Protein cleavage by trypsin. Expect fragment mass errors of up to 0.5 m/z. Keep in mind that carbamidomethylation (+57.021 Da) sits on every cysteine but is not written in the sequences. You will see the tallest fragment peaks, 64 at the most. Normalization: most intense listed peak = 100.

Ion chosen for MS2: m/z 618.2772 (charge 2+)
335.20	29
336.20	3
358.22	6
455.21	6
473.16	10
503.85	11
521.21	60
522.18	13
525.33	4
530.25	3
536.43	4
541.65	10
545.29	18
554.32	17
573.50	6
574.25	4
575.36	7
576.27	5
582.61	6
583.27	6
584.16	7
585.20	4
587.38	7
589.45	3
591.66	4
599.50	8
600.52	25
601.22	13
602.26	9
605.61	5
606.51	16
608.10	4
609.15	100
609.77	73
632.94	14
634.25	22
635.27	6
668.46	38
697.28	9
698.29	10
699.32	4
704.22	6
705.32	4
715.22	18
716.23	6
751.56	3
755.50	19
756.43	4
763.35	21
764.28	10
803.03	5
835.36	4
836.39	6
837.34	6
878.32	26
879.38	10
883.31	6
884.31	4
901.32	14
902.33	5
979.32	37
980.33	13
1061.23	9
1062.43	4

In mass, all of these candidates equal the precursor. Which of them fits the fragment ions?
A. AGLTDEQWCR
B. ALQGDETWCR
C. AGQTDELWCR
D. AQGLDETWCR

Which one? C, AGQTDELWCR. Matched b and y ions stand at 8 for A, 7 for B, 14 for C and 8 for D.

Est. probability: 99%
Annotation:
335.20	y2
358.22	b4
455.21	b5-H2O
473.16	b5
521.21	y3
522.18	y3 isotope
554.32	y8++
584.16	b6-H2O
609.15	p-H2O++
634.25	y4
635.27	y4 isotope
697.28	b7-H2O
698.29	b7-NH3
699.32	b7-NH3 isotope
715.22	b7
716.23	b7 isotope
763.35	y5
764.28	y5 isotope
878.32	y6
879.38	y6 isotope
883.31	b8-H2O
901.32	b8
902.33	b8 isotope
979.32	y7
980.33	y7 isotope
1061.23	b9